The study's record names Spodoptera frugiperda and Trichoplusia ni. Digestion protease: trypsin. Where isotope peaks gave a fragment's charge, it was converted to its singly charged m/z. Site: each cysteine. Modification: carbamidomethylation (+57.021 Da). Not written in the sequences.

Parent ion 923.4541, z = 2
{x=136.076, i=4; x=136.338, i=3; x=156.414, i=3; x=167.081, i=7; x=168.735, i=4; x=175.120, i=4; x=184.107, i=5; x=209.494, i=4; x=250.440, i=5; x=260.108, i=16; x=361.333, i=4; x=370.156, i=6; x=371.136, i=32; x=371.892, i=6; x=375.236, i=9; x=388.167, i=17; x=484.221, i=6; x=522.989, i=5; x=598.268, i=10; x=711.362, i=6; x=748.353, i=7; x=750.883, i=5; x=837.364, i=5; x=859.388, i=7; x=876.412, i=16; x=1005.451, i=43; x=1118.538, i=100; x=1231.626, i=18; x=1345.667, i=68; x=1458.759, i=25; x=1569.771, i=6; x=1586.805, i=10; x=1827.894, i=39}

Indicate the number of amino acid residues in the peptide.
Residues: 15.

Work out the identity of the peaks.
175.120 y1; 375.236 y3; 748.353 y6; 876.412 y7; 1005.451 y8; 1118.538 y9; 1231.626 y10; 1345.667 y11; 1458.759 y12; 1586.805 y13; 260.108 b2; 388.167 b3; 859.388 y7-NH3; 1569.771 y13-NH3; 370.156 b3-H2O; 371.136 b3-NH3; 484.221 b4-NH3; 598.268 b5-NH3; 711.362 b6-NH3

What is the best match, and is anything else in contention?
QMQLNILEQEEDLSR
ID confidence: 99%

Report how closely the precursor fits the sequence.
Theoretical m/z 923.4542; mass error -0.1 ppm.

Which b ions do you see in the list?
b2 and b3.

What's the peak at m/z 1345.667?
The annotation at m/z 1345.667 is y11, which stands for the last 11 residues (NILEQEEDLSR), charge 1+.